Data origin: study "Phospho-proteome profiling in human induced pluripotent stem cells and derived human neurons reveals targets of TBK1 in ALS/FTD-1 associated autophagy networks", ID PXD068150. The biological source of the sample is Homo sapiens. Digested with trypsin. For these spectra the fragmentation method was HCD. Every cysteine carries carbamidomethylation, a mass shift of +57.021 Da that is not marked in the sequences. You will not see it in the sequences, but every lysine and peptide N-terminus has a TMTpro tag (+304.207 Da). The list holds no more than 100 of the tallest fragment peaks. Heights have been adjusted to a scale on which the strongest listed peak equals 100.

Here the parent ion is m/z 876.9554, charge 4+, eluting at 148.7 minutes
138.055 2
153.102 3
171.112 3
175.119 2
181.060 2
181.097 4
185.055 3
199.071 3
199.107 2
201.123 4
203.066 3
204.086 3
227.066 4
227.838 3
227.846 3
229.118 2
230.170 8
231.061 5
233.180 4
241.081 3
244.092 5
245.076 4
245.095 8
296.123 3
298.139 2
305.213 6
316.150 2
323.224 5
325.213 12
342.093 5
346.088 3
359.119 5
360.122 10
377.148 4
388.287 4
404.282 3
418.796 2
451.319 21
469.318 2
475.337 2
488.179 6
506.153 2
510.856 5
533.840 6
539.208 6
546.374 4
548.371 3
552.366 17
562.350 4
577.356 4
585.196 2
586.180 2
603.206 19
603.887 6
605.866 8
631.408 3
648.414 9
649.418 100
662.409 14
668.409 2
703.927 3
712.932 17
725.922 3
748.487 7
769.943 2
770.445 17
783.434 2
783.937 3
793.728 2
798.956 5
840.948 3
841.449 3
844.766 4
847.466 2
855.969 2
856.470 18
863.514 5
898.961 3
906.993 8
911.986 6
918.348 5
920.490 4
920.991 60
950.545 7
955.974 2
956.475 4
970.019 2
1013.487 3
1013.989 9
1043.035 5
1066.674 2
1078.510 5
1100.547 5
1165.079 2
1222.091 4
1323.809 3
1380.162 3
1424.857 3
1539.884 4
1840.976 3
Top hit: SKLESGLTNGDEPM(+15.99)DQDLSDVPTK [90%]
PTMs: oxidation on M14; Mass error: -5.6 ppm; Share of listed intensity explained: 47%; Protein match: Cleavage and polyadenylation specificity factor subunit 2 (CPSF2, Q9P2I0); Position in protein: 498-521; Neutral mass: 3503.792 Da; Order not shown by the fragments: S1-L3, N9-D11, P13-L18
Annotated peaks: 298.139 is DLS-H2O internal, 305.213 is intact tag, 316.150 is DLS internal, 325.213 is y3++, 359.119 is DQD internal, 360.122 is PM(+15.99)D internal, 451.319 is y1, 469.318 is b3++, 488.179 is PM(+15.99)DQ internal, 506.153 is M(+15.99)DQD internal, 533.840 is b4++, 552.366 is y2, 577.356 is b5++, 603.206 is PM(+15.99)DQD internal, 605.866 is b6++, 631.408 is y3-H2O, 649.418 is y3, 662.409 is b7++, 703.927 is b8-H2O++, 712.932 is b8++, 748.487 is y4, 847.466 is b11-NH3++, 855.969 is b11++, 863.514 is y5, 911.986 is b12-NH3++, 920.490 is b12++, 950.545 is y6, 1066.674 is b4, 1323.809 is b7, 1424.857 is b8